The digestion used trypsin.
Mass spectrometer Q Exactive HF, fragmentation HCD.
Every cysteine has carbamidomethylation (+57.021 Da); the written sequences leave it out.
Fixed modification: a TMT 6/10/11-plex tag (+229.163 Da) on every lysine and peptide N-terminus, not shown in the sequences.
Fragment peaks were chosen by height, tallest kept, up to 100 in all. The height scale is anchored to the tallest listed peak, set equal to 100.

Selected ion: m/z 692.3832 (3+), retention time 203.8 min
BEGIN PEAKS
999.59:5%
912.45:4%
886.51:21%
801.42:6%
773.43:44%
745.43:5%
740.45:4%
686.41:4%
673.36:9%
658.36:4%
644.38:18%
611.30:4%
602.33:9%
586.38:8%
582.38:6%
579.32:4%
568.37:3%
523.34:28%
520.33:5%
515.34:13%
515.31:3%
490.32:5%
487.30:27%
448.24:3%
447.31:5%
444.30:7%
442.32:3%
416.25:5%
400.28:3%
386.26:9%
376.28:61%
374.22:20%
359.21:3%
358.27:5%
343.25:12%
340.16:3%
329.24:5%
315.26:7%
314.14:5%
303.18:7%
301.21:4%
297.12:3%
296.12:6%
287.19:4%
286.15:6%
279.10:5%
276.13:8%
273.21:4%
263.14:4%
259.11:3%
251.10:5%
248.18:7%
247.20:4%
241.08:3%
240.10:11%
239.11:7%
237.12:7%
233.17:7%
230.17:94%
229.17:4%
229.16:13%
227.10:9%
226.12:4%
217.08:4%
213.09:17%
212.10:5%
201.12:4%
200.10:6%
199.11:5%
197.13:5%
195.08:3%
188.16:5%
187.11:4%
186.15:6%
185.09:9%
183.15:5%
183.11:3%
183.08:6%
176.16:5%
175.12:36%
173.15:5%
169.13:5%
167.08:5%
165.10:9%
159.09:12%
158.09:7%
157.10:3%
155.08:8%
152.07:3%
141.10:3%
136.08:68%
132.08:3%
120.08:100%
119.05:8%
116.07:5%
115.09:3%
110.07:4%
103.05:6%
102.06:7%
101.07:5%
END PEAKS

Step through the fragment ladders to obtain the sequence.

With m/z 692.3832 and charge 3+, the precursor has a neutral mass of 2074.128 Da.

The y ladder begins at 19.018 (water plus a proton) and is read from the C-terminus:
y1 175.12: +156.10 = R
y2 303.18: +128.06 = Q
y3 374.22: +71.04 = A
y4 487.30: +113.08 = L/I
y5 602.33: +115.03 = D
y6 673.36: +71.03 = A
y7 801.42: +128.06 = Q
End of the y ladder to MH+: 1273.72 = residues not identified by this step

b series, N-terminal end first, starting from the mass of a proton (1.007):
b1 343.25: +342.24 = L/I with the terminal +229.16
b2 444.30: +101.05 = T
b3 515.34: +71.04 = A
b4 644.38: +129.04 = E
b5 773.43: +129.05 = E
b6 886.51: +113.08 = L/I
b7 999.59: +113.08 = L/I

Between the cleavages of b 999.59 and y 801.42, by the precursor mass: 275.13 = maybe F + Q; order not shown

These singly charged ions give only part of the sequence: LTAEELL<275.13>QADLAQR. L stands for leucine or isoleucine, which have the same mass.

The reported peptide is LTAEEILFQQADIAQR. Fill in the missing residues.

FQ accounts for the 275.13 gap (calc. 275.127).
Its calculated mass is 2074.126 Da, and the precursor gives 2074.128.

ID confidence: near certain
Fragment annotation: 101.07 -> Imm-Q, 102.06 -> Imm-E, 120.08 -> Imm-F, 158.09 -> y1-NH3, 175.12 -> y1, 230.17 -> whole tag, 286.15 -> y2-NH3, 303.18 -> y2, 315.26 -> a1, 343.25 -> b1, 374.22 -> y3, 444.30 -> b2, 487.30 -> y4, 515.34 -> b3, 602.33 -> y5, 644.38 -> b4, 673.36 -> y6, 745.43 -> a5, 773.43 -> b5, 801.42 -> y7, 886.51 -> b6, 912.45 -> y8-NH3, 999.59 -> b7